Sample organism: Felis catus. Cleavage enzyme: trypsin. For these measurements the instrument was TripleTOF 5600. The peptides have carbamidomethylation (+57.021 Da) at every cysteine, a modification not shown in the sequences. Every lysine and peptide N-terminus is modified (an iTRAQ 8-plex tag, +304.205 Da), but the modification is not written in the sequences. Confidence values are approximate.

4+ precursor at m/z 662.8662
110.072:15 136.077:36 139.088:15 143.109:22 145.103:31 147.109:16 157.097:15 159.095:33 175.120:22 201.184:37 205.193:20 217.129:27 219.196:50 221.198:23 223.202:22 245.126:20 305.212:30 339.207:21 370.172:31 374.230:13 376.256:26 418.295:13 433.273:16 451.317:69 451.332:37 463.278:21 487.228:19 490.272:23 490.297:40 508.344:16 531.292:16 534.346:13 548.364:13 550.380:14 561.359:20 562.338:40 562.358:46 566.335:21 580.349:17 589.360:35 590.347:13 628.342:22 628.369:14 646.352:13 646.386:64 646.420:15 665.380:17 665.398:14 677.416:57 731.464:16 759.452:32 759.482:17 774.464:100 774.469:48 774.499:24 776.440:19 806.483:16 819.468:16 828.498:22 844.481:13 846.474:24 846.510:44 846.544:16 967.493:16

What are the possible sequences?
{"AGGVGLSPSGQMAGGPFVPPEK": "99%"}

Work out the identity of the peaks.
305.212 whole tag, 339.207 y3++, 370.172 int(PSGQ), 376.256 b1, 433.273 b2, 451.317 y1, 490.297 b3, 562.358 y2-H2O, 580.349 y2, 589.360 b4, 628.369 b5-H2O, 646.386 b5, 677.416 y3, 759.452 b6, 774.469 y4, 828.498 b7-H2O, 846.510 b7

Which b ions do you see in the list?
b1, b2, b3, b4, b5, b6 and b7.

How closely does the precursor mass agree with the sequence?
The calculated value is m/z 662.8636, and the resulting error is +3.9 ppm.

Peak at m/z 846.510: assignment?
The signal at m/z 846.510 is annotated b7: the first 7 residues (AGGVGLS), charge 1+.

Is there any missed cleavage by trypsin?
There are none.